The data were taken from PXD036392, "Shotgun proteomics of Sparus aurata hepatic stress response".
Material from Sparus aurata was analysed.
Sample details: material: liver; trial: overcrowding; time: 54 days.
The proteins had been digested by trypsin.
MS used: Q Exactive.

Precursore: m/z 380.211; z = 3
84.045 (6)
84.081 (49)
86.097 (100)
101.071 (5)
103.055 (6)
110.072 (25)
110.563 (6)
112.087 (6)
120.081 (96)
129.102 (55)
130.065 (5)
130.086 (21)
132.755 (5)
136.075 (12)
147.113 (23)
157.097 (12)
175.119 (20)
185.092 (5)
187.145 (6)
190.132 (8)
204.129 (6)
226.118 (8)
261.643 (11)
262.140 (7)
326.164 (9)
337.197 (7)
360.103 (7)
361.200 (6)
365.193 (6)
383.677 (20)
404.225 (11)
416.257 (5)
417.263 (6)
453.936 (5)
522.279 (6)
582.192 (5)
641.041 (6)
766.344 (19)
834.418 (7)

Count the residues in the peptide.
9 residues in total.

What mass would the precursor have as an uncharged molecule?
1137.611 Da, calculated as (m/z − 1.00728) × 3.

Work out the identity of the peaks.
147.11 y1 +K, 187.15 y3 2+ +LL, 204.13 b3 2+ +RLH, 522.28 b4 +D, 261.64 b4 2+, 326.16 b5 2+ +E, 766.34 b6 +D, 383.68 b6 2+, 129.10 y1-H2O, 130.09 y1-NH3, 360.10 int. DED, 84.05 immonium E-H2O, 84.08 immonium K-NH3, 86.10 immonium L/I, 110.07 immonium H, 112.09 immonium R-NH3

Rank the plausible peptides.
RLHDEDLLK 0.99

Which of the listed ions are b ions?
b3, b4, b5 and b6.